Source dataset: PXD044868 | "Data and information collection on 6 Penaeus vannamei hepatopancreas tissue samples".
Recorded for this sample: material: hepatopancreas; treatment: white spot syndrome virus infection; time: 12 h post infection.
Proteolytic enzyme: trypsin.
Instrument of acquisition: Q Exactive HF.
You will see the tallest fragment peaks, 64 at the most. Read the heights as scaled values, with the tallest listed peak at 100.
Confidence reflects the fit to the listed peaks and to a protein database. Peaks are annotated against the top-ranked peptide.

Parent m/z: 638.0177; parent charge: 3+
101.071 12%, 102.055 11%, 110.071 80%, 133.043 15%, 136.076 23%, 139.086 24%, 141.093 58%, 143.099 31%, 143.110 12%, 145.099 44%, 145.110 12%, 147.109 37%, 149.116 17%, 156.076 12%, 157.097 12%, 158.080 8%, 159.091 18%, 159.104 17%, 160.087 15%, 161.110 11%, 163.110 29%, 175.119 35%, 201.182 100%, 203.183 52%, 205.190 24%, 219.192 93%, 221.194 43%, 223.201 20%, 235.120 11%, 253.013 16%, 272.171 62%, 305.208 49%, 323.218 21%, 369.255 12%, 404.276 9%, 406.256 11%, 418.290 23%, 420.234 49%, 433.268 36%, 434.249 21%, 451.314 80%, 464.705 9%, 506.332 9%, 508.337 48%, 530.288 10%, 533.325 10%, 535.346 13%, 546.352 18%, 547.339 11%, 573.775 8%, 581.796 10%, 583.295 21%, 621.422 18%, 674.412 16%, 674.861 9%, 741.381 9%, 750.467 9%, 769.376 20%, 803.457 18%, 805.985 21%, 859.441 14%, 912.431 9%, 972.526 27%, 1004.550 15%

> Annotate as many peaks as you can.
ion	m/z
y1 +K[+304.2054]	451.31
y2 +G	508.34
y3 +L	621.42
y4 +E	750.47
b1 +[+304.2054]-Q	433.27
b2 +L	546.35
b3 +Q	674.41
b4 +E	803.46
immonium Q	101.07
immonium E	102.06
immonium C(cam)	133.04

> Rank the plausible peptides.
[+304.2054]-QLQEC[+57.0215]QAELGK[+304.2054]
Est. probability: 99%
Alternative assignments: none in contention